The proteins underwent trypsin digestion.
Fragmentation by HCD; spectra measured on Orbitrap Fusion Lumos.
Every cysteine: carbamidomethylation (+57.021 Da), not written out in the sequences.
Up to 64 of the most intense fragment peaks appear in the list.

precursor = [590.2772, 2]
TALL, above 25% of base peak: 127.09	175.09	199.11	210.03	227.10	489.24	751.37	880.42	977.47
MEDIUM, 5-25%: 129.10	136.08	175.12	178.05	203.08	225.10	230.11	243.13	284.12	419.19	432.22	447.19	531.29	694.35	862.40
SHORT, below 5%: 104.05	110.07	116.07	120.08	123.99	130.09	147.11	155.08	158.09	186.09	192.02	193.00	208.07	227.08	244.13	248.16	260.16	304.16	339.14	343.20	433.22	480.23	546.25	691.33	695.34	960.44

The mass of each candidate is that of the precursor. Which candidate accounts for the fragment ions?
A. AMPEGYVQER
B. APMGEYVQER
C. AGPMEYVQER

A, peptide AMPEGYVQER.

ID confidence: 99%
Fragment assignments: 104.05 imm. M | 136.08 imm. Y | 158.09 y1-NH3 | 175.09 a2 | 175.12 y1 | 199.11 internal PE-CO | 203.08 b2 | 227.10 internal PE | 284.12 internal PEG | 304.16 y2 | 432.22 y3 | 447.19 internal PEGY | 480.23 y8-H2O 2+ | 489.24 y8 2+ | 531.29 y4 | 694.35 y5 | 751.37 y6 | 862.40 y7-H2O | 880.42 y7 | 960.44 y8-NH3 | 977.47 y8